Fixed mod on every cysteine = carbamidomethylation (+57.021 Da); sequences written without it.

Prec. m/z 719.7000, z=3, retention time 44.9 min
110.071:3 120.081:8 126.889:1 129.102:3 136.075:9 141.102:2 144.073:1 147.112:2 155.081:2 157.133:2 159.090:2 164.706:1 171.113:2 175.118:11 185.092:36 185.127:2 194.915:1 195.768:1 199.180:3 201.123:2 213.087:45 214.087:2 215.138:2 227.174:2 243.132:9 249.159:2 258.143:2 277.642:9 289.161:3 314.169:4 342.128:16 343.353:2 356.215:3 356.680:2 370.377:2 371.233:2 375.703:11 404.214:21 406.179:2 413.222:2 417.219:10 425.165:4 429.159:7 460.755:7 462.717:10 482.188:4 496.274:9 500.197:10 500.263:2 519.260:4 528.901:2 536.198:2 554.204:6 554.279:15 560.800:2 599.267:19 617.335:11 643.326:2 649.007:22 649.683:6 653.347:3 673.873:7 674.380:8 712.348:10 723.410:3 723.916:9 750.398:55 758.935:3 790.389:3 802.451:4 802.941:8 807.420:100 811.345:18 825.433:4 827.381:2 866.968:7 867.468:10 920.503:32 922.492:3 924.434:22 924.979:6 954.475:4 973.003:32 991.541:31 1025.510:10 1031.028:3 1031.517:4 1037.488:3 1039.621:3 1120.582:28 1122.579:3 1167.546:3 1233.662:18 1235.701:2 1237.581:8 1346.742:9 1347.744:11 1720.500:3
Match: PDPDESAVLLEAIGPVHQNR
Confidence: 99%
Lower-ranked matches: none close
PTMs: none
Formula: C93H149N27O32
Explained intensity: 82%
Backbone bonds with an ion: 17 of 19
Protein: Phostensin (PPP1R18, Q6NYC8)
Position in protein: 70-89
Measured neutral mass: 2156.078 Da
Residues whose order the peaks leave open: P1-D2, P3-D4
Peak assignments:
807.420  y7
750.398  y6
213.087  b2
185.092  a2
973.003  y18++
920.503  y8
991.541  y9
1120.582  y10
924.434  b9
649.007  y18+++
404.214  y7++
599.267  internal PDESAV
811.345  b8
1233.662  y11
342.128  internal PDE
554.279  y4
1347.744  y12 iso1
375.703  y6++
617.335  y11++
175.118  y1
417.219  y3
867.468  y16++ iso1
500.197  internal PDESA
496.274  y9++
243.132  internal LE
277.642  y4++
1346.742  y12
674.380  y12++ iso1
1237.581  b12
460.755  y8++
673.873  y12++
866.968  y16++
429.159  internal PDES
554.204  b5
314.169  internal LEA
425.165  b4
802.451  y15++
758.935  y14++
723.410  y13++
653.347  y5
790.389  y7-NH3
199.180  internal LL-CO
356.215  internal LLE
110.071  imm H
289.161  y2
258.143  internal SAV
560.800  y10++
536.198  b5-H2O
155.081  internal GP
157.133  internal AI-CO
227.174  internal LL
171.113  internal AV
215.138  internal LE-CO
185.127  internal AI

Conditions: The sample derives from Homo sapiens. Note that fragmentation was by HCD.